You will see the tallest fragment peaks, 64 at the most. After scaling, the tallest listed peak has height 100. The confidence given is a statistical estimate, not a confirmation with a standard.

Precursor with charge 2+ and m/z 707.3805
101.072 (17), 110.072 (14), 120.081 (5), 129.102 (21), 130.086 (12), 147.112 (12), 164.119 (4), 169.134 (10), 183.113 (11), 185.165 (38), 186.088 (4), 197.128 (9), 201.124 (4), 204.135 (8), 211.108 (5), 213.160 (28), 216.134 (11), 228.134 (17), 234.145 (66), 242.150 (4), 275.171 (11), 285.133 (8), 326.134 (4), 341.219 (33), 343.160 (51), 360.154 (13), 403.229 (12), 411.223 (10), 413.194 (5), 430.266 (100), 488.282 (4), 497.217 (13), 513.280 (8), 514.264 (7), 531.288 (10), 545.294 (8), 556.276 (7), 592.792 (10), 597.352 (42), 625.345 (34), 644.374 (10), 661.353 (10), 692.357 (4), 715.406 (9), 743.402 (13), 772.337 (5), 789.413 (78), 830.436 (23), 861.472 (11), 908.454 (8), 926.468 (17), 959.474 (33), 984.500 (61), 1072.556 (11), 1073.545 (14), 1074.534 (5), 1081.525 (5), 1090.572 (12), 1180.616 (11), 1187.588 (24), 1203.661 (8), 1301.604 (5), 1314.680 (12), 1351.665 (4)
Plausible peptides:
* VLQFHPFDPVSK (confident)
Modifications: none | Formula: C68H100N16O17 | Monoisotopic mass: 1412.7452 Da | Explained intensity: 67% | Source protein: Plasma membrane ATPase (SMACR_02399, A0A8S8ZI81) | Location: 447-458 | Taxon: Sordaria macrospora | Neutral mass: 1412.746 Da | Stretches of unproven order: P9-V10
Assigned peaks:
101.072 17 imm. Q
110.072 14 imm. H
120.081 5 imm. F
129.102 21 y1-H2O
130.086 12 y1-NH3
147.112 12 y1
164.119 4 none
169.134 10 internal PV-CO
183.113 11 none
185.165 38 a2
186.088 4 none
197.128 9 internal PV
201.124 4 none
204.135 8 none
211.108 5 none
213.160 28 b2
216.134 11 y2-H2O
228.134 17 none
234.145 66 y2
242.150 4 internal LQ
275.171 11 none
285.133 8 internal FH
326.134 4 none
341.219 33 b3
343.160 51 none
360.154 13 internal PFD
403.229 12 none
411.223 10 none
413.194 5 internal QFH
430.266 100 y4
488.282 4 b4
497.217 13 internal HPFD
513.280 8 none
514.264 7 none
531.288 10 none
545.294 8 y5
556.276 7 internal PFDPV
592.792 10 y10-NH3++
597.352 42 a5
625.345 34 b5
644.374 10 none
661.353 10 none
692.357 4 y6
715.406 9 none
743.402 13 none
772.337 5 none
789.413 78 y7
830.436 23 none
861.472 11 none
908.454 8 y8-H2O
926.468 17 y8
959.474 33 none
984.500 61 b8
1072.556 11 none
1073.545 14 y9
1074.534 5 none
1081.525 5 none
1090.572 12 none
1180.616 11 b10
1187.588 24 none
1203.661 8 none
1301.604 5 none
1314.680 12 y11
1351.665 4 none

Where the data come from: Sample source (organism): Sordaria macrospora. Experimental condition: material: mycelium; medium: biomalt maize medium (BMM), liquid; time: 3 days growth; extract: anti-TagRFP-T pulldown, in-gel tryptic digest. The digestion used trypsin. Mass spectrometer: Q Exactive HF. Note that fragments of known charge are reported as if singly charged.